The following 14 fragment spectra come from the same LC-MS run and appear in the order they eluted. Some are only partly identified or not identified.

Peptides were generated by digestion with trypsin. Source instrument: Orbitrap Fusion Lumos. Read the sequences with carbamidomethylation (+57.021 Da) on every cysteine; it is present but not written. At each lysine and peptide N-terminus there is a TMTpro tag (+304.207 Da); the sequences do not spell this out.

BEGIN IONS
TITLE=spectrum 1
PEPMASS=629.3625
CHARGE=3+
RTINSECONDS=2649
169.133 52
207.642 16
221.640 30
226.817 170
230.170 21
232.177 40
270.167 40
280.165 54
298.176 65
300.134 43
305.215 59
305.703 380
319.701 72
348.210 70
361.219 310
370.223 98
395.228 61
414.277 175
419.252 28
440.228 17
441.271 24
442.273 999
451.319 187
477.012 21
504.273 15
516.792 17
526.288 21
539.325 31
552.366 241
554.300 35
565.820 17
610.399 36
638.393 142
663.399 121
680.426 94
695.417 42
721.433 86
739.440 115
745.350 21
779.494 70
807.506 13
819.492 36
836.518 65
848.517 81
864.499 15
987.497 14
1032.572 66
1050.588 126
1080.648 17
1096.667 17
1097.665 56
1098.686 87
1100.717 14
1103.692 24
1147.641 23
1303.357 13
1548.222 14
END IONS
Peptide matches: no reliable match
Observed mass: 1885.066 Da

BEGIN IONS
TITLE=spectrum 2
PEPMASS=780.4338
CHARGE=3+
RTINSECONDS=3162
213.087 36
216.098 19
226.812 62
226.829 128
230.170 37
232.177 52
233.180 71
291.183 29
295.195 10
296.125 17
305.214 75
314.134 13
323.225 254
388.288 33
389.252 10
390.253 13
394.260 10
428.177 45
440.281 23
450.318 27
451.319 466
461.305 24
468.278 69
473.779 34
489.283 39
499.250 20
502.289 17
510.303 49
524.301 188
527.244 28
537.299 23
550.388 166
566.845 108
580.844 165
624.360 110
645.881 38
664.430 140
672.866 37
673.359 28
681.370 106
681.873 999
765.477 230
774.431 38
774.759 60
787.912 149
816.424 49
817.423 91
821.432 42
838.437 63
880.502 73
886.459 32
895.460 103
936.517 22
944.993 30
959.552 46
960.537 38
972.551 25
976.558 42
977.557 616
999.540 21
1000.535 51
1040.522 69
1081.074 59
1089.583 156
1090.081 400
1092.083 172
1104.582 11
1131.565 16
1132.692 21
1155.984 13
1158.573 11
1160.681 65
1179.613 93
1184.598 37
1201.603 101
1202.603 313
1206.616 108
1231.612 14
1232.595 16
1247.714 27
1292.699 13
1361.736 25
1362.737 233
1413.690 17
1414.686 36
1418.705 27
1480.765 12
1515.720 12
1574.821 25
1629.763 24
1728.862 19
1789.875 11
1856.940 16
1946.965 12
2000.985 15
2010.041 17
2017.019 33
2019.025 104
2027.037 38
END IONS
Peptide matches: unknown
Observed mass: 2338.280 Da

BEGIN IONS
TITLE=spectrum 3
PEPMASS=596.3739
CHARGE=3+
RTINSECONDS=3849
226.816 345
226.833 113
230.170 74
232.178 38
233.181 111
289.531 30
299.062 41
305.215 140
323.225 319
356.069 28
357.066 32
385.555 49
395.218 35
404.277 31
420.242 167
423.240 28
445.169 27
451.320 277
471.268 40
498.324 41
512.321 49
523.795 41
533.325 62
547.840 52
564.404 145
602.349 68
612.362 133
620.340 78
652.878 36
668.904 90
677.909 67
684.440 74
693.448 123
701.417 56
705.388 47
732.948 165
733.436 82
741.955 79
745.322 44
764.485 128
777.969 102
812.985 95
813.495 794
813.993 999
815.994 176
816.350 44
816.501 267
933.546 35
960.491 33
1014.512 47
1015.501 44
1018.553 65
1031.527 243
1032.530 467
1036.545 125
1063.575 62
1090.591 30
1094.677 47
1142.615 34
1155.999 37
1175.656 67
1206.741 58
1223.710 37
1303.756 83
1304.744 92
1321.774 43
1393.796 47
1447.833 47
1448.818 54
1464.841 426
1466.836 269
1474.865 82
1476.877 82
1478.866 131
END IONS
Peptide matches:
* N[+0.9840]LKEEIK - likely, 65%
Observed mass: 1786.100 Da
Assigned peaks:
- 305.22: cleaved tag
- 420.24: b1
- 451.32: y1
- 533.33: b2
- 547.84: b4 2+
- 564.40: y2
- 612.36: b5 2+
- 668.90: b6 2+
- 684.44: y6 2+
- 693.45: y3
- 1094.68: b4
- 1223.71: b5

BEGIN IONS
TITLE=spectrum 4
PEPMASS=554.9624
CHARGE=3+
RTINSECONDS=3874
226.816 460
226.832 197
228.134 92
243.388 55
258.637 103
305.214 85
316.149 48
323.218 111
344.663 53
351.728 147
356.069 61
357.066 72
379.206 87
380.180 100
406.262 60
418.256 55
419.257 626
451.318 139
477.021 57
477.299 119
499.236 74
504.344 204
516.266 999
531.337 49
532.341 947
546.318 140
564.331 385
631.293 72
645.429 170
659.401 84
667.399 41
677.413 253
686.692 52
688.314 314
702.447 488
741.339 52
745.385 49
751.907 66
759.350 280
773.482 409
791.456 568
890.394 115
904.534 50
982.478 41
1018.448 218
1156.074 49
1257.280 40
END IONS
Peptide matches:
* NIIGAMAGN[+0.9840]HGFR - near certain, 99%
Error: +1.3 ppm; Intensity explained: 61%; Protein match: RNA-binding protein (Bd2626, Q6MJZ0); Species: Bdellovibrio bacteriovorus; Observed mass: 1661.865 Da
Assigned peaks:
- 258.64: y4 2+
- 305.21: cleaved tag
- 316.15: y5 2+
- 344.66: y6 2+
- 379.21: y3
- 380.18: y7 2+
- 419.26: b1
- 499.24: y4-NH3
- 504.34: a2
- 516.27: y4
- 532.34: b2
- 631.29: y5
- 645.43: b3
- 688.31: y6
- 702.45: b4
- 759.35: y7
- 773.48: b5
- 890.39: y8
- 904.53: b6
- 1018.45: y10

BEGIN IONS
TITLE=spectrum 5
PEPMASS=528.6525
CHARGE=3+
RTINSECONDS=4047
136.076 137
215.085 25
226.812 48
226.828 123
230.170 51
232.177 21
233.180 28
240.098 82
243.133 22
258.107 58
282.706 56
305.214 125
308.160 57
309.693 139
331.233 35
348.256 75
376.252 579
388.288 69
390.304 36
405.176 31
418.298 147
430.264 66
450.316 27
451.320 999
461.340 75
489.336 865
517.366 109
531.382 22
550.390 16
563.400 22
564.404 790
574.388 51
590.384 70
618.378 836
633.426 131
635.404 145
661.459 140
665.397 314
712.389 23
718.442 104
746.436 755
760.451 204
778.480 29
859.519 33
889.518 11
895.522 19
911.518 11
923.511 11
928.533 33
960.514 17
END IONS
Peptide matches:
* AIEQLCLK selected as M+1 - near certain, 99%
Intensity explained: 70%; Protein match: Transcription factor CBF/NF-Y/archaeal histone domain-containing protein (Bd0055, Q6MRM1); Species: Bdellovibrio bacteriovorus; Observed mass: 1582.936 Da (M+1 peak)
Assigned peaks:
- 240.10: int(EQ-H2O)
- 243.13: int(IE)
- 258.11: int(EQ)
- 282.71: y2 2+
- 305.21: cleaved tag
- 348.26: a1
- 376.25: b1
- 451.32: y1
- 461.34: a2
- 489.34: b2
- 564.40: y2
- 590.38: a3
- 618.38: b3
- 718.44: a4
- 746.44: b4
- 859.52: b5

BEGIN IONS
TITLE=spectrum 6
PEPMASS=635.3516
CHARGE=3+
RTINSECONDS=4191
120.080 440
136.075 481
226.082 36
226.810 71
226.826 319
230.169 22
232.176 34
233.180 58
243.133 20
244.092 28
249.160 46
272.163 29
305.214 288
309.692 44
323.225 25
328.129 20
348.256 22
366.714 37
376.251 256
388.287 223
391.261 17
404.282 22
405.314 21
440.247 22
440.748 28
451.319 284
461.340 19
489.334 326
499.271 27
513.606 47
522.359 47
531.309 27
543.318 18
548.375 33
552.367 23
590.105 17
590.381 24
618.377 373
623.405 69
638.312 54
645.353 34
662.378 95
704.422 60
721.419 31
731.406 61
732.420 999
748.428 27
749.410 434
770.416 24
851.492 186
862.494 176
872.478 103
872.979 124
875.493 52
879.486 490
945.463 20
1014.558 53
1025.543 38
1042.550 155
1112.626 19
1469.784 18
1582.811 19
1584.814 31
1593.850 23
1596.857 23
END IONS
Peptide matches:
* AIENFYISNN[-17.0265]K - likely, 70%
Observed mass: 1903.033 Da
Assigned peaks:
- 120.08: F immonium
- 136.08: Y immonium
- 226.08: int(EN-H2O)
- 243.13: int(IE)
- 244.09: int(EN)
- 305.21: cleaved tag
- 348.26: a1
- 376.25: b1
- 451.32: y1
- 461.34: a2
- 489.33: b2
- 531.31: y2-NH3
- 590.38: a3
- 618.38: b3
- 645.35: y3-NH3
- 662.38: y3
- 704.42: a4
- 731.41: y4-H2O
- 732.42: b4
- 749.41: y4
- 851.49: a5
- 862.49: y5
- 879.49: b5
- 1014.56: a6
- 1042.55: b6

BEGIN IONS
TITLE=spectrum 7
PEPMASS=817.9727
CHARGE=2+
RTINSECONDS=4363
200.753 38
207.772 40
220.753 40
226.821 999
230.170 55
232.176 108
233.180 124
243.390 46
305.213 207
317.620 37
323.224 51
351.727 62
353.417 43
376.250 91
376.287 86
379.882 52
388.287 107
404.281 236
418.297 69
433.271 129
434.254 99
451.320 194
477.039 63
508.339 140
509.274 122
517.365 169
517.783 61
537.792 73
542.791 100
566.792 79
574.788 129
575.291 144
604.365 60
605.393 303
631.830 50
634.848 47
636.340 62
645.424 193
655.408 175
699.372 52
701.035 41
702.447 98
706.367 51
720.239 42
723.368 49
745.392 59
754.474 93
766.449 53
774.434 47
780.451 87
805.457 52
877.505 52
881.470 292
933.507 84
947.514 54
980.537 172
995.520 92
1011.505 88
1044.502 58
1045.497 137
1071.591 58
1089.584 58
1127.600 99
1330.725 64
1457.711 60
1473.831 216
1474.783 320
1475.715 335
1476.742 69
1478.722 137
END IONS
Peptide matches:
* QLGYN[+0.9840]VFKG - very likely, 90%
Error: -1.0 ppm; Intensity explained: 18%; Observed mass: 1633.931 Da
Assigned peaks:
- 305.21: cleaved tag
- 433.27: b1
- 508.34: y2
- 655.41: y3
- 754.47: y4
- 780.45: b8 2+
- 881.47: b5
- 980.54: b6
- 1089.58: y7
- 1127.60: b7

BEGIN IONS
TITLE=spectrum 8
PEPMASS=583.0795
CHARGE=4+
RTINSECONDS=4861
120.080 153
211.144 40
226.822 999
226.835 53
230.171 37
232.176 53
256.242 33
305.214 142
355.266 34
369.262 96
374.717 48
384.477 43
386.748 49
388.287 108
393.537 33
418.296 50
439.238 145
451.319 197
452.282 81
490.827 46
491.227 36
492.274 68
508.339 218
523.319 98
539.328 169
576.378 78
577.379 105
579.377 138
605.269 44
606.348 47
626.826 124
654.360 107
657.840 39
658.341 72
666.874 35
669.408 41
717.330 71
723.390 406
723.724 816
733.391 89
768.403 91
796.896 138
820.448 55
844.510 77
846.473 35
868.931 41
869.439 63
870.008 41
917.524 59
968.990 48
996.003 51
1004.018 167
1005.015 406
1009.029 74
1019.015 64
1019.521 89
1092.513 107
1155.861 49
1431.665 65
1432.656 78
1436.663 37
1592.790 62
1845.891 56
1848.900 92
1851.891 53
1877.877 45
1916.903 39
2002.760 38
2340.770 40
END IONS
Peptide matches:
* KPQDLFDEFAGK and a sodium ion in place of a proton (+21.982 Da), position not fixed by the fragments - very likely, 90%
Observed mass: 2328.289 Da
Assigned peaks:
- 120.08: F immonium
- 305.21: cleaved tag
- 369.26: b1 2+
- 439.24: y5 2+
- 451.32: y1
- 508.34: y2
- 539.33: b4 2+
- 579.38: y3
- 626.83: y8 2+
- 669.41: b6 2+
- 796.90: y11 2+
- 1592.79: y11

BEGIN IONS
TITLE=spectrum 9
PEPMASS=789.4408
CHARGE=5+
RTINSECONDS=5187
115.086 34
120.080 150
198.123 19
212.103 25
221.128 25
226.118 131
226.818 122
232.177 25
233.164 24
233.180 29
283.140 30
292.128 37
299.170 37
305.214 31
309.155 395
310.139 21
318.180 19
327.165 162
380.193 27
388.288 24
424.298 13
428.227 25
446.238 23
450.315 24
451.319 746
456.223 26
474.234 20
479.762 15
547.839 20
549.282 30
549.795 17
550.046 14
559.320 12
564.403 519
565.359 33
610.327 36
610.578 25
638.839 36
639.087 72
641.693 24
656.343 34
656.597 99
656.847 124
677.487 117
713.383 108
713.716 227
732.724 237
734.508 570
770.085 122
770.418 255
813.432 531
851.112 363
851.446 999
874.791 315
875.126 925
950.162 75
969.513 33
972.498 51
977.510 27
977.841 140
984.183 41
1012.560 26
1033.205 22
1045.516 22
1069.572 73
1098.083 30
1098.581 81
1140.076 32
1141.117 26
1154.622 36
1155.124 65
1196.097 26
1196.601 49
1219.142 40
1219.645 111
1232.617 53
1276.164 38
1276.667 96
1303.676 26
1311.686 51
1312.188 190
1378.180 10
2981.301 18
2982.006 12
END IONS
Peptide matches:
* EDKIHYREEITDGLENAPQTFIGLLK selected as M+1 - near certain, 98%
Intensity explained: 72%; Observed mass: 3942.168 Da (M+1 peak)
Assigned peaks:
- 120.08: F immonium
- 283.14: int(NAP)
- 305.21: cleaved tag
- 309.16: int(PQT-H2O)
- 318.18: int(FIG)
- 327.17: int(PQT)
- 424.30: y5 2+
- 451.32: y1
- 474.23: int(PQTF)
- 547.84: b4 2+
- 549.28: b2
- 564.40: y2
- 677.49: y3
- 713.38: b12 3+
- 713.72: b12 3+ isotope
- 734.51: y4
- 770.09: b14 3+
- 770.42: b14 3+ isotope
- 851.11: b16 3+
- 851.45: b16 3+ isotope
- 874.79: b17 3+
- 875.13: b17 3+ isotope
- 1069.57: b12 2+
- 1098.08: b13 2+
- 1098.58: b13 2+ isotope
- 1154.62: b14 2+
- 1155.12: b14 2+ isotope
- 1219.14: b15 2+
- 1219.65: b15 2+ isotope
- 1276.16: b16 2+
- 1276.67: b16 2+ isotope
- 1311.69: b17 2+
- 1312.19: b17 2+ isotope

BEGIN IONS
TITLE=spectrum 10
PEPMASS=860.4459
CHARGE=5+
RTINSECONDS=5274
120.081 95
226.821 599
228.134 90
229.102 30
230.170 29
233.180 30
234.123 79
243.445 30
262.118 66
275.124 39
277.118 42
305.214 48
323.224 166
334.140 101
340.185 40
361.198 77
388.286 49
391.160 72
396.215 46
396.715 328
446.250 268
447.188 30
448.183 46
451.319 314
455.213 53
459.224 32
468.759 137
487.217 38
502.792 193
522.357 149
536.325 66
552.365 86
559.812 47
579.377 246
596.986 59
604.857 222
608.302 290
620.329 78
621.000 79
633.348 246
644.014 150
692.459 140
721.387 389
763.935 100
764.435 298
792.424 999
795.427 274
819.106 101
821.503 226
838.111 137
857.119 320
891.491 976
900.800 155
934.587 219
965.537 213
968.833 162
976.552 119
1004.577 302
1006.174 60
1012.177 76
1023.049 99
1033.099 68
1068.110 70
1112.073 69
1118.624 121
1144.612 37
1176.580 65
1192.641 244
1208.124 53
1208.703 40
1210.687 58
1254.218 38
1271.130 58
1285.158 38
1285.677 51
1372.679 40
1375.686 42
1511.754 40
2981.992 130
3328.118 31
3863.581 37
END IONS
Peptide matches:
* N[+0.9840]GDTAVIDFEGFMGGAPLENGSGKDHHLELGAK selected as M+1 - toss-up, 55%
* NGDTAVIDFEGFMGGAPLEN[+0.9840]GSGKDHHLELGAK selected as M+1 - long shot, 30%
Protein match: Trigger factor (tig, A0A150WPX4); Species: Bdellovibrio bacteriovorus; Observed mass: 4297.193 Da (M+1 peak)
Assigned peaks under the best match:
- 120.08: F immonium
- 305.21: cleaved tag
- 451.32: y1
- 522.36: y2
- 536.33: y7 2+
- 579.38: y3
- 604.86: y8 2+
- 692.46: y4
- 821.50: y5
- 934.59: y6
- 1208.70: y8

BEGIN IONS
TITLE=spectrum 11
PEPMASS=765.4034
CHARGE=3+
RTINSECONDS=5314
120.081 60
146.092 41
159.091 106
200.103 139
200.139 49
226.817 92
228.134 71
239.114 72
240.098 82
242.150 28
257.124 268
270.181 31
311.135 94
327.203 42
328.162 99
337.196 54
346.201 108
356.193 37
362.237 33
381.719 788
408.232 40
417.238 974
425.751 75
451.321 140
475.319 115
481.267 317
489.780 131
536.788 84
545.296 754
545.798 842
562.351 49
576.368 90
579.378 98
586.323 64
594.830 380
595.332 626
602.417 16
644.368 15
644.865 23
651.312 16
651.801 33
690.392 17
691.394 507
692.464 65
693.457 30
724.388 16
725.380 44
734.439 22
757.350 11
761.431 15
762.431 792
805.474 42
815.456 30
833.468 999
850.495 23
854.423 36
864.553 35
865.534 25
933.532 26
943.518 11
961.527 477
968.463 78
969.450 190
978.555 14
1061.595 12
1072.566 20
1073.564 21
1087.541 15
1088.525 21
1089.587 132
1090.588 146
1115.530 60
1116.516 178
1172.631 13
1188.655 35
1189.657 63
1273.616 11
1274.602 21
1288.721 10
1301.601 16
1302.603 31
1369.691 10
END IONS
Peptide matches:
* GQ[+0.9840]SFEDFWQTALQK - very likely, 85%
Error: +0.3 ppm; Intensity explained: 10%; Protein match: Molybdopterin oxidoreductase, iron-sulfur binding subunit (hmoA, Q6MML9); Species: Bdellovibrio bacteriovorus; Observed mass: 2293.188 Da
Assigned peaks:
- 120.08: F immonium
- 159.09: W immonium
- 362.24: b1
- 451.32: y1
- 562.35: y2-NH3
- 579.38: y2
- 692.46: y3
- 725.38: b4
- 854.42: b5
- 864.55: y5
- 969.45: b6
- 1088.53: a7
- 1116.52: b7
- 1274.60: a8
- 1302.60: b8

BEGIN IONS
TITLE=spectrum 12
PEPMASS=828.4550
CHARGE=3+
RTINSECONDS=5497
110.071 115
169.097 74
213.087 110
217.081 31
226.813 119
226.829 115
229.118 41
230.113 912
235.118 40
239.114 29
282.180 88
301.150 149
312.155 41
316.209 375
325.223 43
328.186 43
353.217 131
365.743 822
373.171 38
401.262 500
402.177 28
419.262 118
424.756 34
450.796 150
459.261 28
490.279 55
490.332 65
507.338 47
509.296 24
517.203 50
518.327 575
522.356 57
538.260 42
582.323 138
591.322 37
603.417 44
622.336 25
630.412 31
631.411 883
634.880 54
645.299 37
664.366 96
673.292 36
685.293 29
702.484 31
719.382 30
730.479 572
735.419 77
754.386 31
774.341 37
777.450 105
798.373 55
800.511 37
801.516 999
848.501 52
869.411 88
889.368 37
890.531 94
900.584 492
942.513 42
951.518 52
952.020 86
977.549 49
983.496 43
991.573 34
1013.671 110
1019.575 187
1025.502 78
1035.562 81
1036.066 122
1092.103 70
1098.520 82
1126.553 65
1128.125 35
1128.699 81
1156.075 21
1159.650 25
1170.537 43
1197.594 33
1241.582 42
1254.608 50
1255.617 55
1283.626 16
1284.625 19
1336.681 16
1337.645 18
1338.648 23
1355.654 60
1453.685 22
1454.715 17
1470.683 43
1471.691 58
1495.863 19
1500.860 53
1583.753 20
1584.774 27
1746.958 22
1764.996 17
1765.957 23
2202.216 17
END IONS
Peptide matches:
* NVIVAVIDTGVDYTHPALAPN - near certain, 99%
Error: +1.6 ppm; Intensity explained: 63%; Protein match: Protease (Bd2692, Q6MJS6); Species: Bdellovibrio bacteriovorus; Observed mass: 2482.343 Da; Peptide ends: one end was not made by the enzyme
Assigned peaks:
- 110.07: H immonium
- 169.10: int(PA)
- 213.09: y2-NH3
- 217.08: int(DT)
- 229.12: int(ID)
- 230.11: y2
- 235.12: int(HP)
- 239.11: int(TH)
- 282.18: int(PAL)
- 301.15: y3
- 328.19: int(VID)
- 353.22: int(PALA)
- 373.17: int(DTGV)
- 402.18: int(YTH)
- 419.26: b1
- 490.33: a2
- 517.20: int(DYTH)
- 518.33: b2
- 582.32: y6
- 603.42: a3
- 631.41: b3
- 702.48: a4
- 719.38: y7
- 730.48: b4
- 801.52: b5
- 900.58: b6
- 942.51: b15-H2O 2+
- 951.52: b15 2+
- 952.02: b15 2+ isotope
- 983.50: y9
- 1013.67: b7
- 1035.56: b17 2+
- 1036.07: b17 2+ isotope
- 1092.10: b18 2+
- 1098.52: y10
- 1128.70: b8
- 1197.59: y11
- 1254.61: y12
- 1255.62: y12 isotope
- 1337.65: y13-H2O
- 1338.65: y13-NH3
- 1355.65: y13
- 1470.68: y14
- 1471.69: y14 isotope
- 1500.86: b12
- 1583.75: y15
- 1746.96: b14-H2O
- 1765.00: b14

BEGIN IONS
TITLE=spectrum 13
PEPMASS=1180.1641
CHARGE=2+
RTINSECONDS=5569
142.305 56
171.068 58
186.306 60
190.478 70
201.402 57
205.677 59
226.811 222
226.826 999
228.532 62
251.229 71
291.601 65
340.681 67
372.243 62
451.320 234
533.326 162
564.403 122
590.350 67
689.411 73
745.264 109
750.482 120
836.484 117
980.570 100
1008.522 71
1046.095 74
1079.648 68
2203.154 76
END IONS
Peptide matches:
* IDGVFGDTAVVTEWLK selected as M+1 - near certain, 99%
Intensity explained: 34%; Observed mass: 2358.314 Da (M+1 peak)
Assigned peaks:
- 451.32: y1
- 533.33: b2
- 564.40: y2
- 590.35: b3
- 689.41: b4
- 750.48: y3
- 836.48: b5
- 980.57: y5
- 1008.52: b7
- 1079.65: y6

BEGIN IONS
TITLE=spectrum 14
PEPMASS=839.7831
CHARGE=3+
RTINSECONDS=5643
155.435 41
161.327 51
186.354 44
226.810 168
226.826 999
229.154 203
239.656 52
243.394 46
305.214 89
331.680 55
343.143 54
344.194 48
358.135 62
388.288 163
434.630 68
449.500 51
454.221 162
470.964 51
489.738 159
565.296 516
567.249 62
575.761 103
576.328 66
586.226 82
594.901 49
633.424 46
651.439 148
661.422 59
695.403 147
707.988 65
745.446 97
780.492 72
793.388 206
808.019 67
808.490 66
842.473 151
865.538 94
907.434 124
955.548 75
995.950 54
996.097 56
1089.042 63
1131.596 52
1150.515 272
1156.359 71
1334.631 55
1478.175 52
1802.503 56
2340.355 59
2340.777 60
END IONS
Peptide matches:
* MEPMNAGDLAFFDKIPL - likely, 80%
* MEPMNAGDIAFFDKIPL - long shot, 10%
Observed mass: 2516.327 Da
Assigned peaks under the best match:
- 229.15: y2
- 305.21: cleaved tag
- 343.14: int(PMN)
- 358.14: int(NAGD)
- 565.30: b2
- 586.23: int(PMNAGD)
- 661.42: int(DKI)
- 695.40: int(FDK)
- 793.39: b4
- 808.49: int(FDKI)
- 842.47: int(FFDK)
- 907.43: b5
- 1150.52: b8
- 1334.63: b10